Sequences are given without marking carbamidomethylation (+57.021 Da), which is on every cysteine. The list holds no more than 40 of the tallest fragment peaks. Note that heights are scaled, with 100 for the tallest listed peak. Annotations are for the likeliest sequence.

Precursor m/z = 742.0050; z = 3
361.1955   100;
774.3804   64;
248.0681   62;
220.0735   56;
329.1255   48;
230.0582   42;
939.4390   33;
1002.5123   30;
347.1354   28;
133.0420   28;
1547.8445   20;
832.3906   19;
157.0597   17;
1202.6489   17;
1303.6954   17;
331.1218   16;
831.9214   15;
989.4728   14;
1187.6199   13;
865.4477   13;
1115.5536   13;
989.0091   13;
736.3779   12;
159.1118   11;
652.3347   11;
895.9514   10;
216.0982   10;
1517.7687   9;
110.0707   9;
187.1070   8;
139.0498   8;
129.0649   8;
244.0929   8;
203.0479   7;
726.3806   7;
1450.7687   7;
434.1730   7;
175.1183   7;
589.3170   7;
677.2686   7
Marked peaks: 175.1183 y1, 361.1955 y2, 589.3170 y4, 736.3779 y5, 1115.5536 y8, 652.3347 y10 2+, 774.3804 y12 2+, 939.4390 y15 2+, 248.0681 b2, 347.1354 b3, 434.1730 b4, 677.2686 b6, 230.0582 b2-H2O, 329.1255 b3-H2O, 133.0420 a1, 220.0735 a2, 159.1118 internal SV-CO, 187.1070 internal SV, 216.0982 internal SQ, 244.0929 internal QD, 331.1218 internal SQD, 110.0707 imm H
ID: CSVSQDPFTSLHEFLDWR - high, 99%
PTMs: only the fixed ones | Formula: C99H142N26O31S | Calculated monoisotopic mass: 2223.0055 Da | Precursor error: -5.5 ppm | Protein: Disintegrin and metalloproteinase domain-containing protein 12 (ADAM12, O43184) | Taxon: Homo sapiens | Residues the ladder does not order: C1-S2, Q5-D6, P7-F8, T9-S10, L11-E13, L15-D16

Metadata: The biological material was derived from Homo sapiens. Proteins were subjected to digestion with trypsin. For these spectra the fragmentation method was HCD.